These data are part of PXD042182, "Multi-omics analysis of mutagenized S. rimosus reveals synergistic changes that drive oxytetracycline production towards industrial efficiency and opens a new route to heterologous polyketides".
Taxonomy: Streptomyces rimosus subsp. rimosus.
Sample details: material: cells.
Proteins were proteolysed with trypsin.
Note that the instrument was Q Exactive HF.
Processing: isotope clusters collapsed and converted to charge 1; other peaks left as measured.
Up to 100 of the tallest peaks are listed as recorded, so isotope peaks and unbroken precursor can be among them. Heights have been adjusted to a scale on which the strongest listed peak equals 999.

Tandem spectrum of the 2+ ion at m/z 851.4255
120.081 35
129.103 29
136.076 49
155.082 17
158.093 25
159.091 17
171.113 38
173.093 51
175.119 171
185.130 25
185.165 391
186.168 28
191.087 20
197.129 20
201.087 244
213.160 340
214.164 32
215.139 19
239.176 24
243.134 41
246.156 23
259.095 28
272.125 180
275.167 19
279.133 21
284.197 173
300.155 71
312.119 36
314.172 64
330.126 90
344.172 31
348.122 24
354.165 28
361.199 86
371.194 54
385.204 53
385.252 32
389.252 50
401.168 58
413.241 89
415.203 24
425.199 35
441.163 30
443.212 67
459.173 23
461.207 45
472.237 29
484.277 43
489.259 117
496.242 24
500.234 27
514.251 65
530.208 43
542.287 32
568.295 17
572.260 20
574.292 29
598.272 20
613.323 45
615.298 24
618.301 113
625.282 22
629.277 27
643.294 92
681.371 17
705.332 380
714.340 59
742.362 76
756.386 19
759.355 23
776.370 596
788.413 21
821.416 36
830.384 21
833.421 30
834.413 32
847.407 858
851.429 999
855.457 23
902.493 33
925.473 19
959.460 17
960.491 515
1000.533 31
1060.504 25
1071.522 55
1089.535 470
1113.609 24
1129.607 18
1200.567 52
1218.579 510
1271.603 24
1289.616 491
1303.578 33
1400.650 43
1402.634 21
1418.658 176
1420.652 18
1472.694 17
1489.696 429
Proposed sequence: LVAEAEELAASEQWR, near certain, 99%
Molecular formula: C74H116N20O26
Theoretical neutral mass: 1700.8370 Da
Precursor mass error: -0.3 ppm
Cleavages seen: 13 of 14
Organism: Streptomyces rimosus
Precursor neutral mass: 1700.836 Da
Stretches of unproven order: L1-V2
Marked peaks: y1 at 175.119, y2 at 361.199, y3 at 489.259, y4 at 618.301, y5 at 705.332, y6 at 776.370, y7 at 847.407, y8 at 960.491, y9 at 1089.535, y10 at 1218.579, y11 at 1289.616, y12 at 1418.658, y13 at 1489.696, b2 at 213.160, b3 at 284.197, b4 at 413.241, b5 at 484.277, b6 at 613.323, b7 at 742.362, y1-17 at 158.093, y2-17 at 344.172, y7-17 at 830.384, y7-18^2+ at 415.203, y9-18 at 1071.522, y10-18 at 1200.567, y11-18 at 1271.603, y12-18 at 1400.650, a2 at 185.165, p^2+ at 851.429, internal VA at 171.113, internal AE-28 at 173.093, internal LA at 185.130, internal AE at 201.087, internal EL-28 at 215.139, internal EL at 243.134, internal EE at 259.095, internal AEA at 272.125, internal VAE at 300.155, internal ELA at 314.172, internal VAEA at 371.194, internal AEAE at 401.168, internal AEEL at 443.212, internal EAEE at 459.173, imm(W) at 159.091, a2 M+1 at 186.168, b2 M+1 at 214.164